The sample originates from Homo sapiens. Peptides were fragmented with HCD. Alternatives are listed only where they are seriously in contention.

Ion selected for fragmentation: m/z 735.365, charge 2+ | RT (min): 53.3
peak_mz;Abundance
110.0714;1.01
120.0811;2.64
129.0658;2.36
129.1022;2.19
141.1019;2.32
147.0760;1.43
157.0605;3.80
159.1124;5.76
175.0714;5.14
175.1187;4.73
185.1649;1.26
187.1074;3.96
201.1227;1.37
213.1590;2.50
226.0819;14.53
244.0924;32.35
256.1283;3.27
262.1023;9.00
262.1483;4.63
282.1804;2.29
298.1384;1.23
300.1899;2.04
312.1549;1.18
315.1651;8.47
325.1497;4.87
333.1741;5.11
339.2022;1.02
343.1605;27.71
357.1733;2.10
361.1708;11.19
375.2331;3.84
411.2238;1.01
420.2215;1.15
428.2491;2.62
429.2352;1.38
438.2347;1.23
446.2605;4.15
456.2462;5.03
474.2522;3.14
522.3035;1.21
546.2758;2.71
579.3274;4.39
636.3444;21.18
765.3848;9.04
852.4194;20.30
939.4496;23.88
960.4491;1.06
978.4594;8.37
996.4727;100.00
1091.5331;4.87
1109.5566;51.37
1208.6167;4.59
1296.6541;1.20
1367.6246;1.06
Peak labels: y1 175.1187, y2 262.1483, y3 375.2331, y4 522.3035, y5 579.3274, y6 636.3444, y7 765.3848, y8 852.4194, y9 939.4496, y10 996.4727, y11 1109.5566, y12 1208.6167, b2 175.0714, b3 262.1023, b4 361.1708, b5 474.2522, y10-18 978.4594, y11-18 1091.5331, y11-18^2+ 546.2758, b2-18 157.0605, b3-18 244.0924, b4-18 343.1605, b5-18 456.2462, a2 147.0760, a4 333.1741, a5 446.2605, internal SV-28 159.1124, internal VL-28 185.1649, internal SV 187.1074, internal LS 201.1227, internal VL 213.1590, internal SVL-18 282.1804, internal SVL 300.1899, imm F 120.0811
Potential peptides:
- SSSVLGSSEGGFLSR	0.99
Formula: C61H100N18O24; Cleavages seen: 13 of 14; Observed mass: 1468.715 Da; Order not shown by the fragments: none